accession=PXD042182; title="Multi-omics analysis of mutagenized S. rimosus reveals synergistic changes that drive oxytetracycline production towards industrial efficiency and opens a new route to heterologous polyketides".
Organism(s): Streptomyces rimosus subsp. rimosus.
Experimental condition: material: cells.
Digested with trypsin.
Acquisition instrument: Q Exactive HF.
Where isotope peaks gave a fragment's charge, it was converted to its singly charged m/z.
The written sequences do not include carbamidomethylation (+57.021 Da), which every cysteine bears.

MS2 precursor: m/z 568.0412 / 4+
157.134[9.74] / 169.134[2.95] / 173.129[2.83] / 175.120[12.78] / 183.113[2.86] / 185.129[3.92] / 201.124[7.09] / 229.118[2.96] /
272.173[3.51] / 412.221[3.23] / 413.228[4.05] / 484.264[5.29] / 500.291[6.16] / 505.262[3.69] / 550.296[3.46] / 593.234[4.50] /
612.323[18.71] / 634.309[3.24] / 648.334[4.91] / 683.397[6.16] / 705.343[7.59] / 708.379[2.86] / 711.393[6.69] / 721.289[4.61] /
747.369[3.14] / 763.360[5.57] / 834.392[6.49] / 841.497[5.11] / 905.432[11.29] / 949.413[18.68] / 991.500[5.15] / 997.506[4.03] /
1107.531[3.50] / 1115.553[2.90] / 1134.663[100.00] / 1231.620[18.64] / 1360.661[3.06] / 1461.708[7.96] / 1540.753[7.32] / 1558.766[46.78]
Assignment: RQQAQVPTEPHPERDEPVR (0.99)
PTMs: none | Elemental formula: C95H153N33O32 | Monoisotopic mass: 2268.1359 Da | Precursor mass error: -0.1 ppm | Share of listed intensity explained: 37% | Bond coverage: 9 of 18 | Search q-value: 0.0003 | From protein: Cell division protein SepF (sepF2, A0ABY3Z9D7) | Residues: 44-62 | Residues whose order the peaks leave open: R1-Q3, P10-H11, P12-V18
Assigned peaks:
157.134[9.74] unknown / 169.134[2.95] unknown / 173.129[2.83] unknown / 175.120[12.78] y(1) / 183.113[2.86] unknown / 185.129[3.92] unknown / 201.124[7.09] unknown / 229.118[2.96] unknown /
272.173[3.51] unknown / 412.221[3.23] unknown / 413.228[4.05] b(3) / 484.264[5.29] b(4) / 500.291[6.16] unknown / 505.262[3.69] unknown / 550.296[3.46] unknown / 593.234[4.50] unknown /
612.323[18.71] b(5) / 634.309[3.24] unknown / 648.334[4.91] unknown / 683.397[6.16] a(6) / 705.343[7.59] unknown / 708.379[2.86] unknown / 711.393[6.69] b(6) / 721.289[4.61] unknown /
747.369[3.14] unknown / 763.360[5.57] unknown / 834.392[6.49] unknown / 841.497[5.11] unknown / 905.432[11.29] unknown / 949.413[18.68] unknown / 991.500[5.15] unknown / 997.506[4.03] y(8) /
1107.531[3.50] unknown / 1115.553[2.90] unknown / 1134.663[100.00] unknown / 1231.620[18.64] y(10) / 1360.661[3.06] y(11) / 1461.708[7.96] y(12) / 1540.753[7.32] y(13)-H2O / 1558.766[46.78] y(13)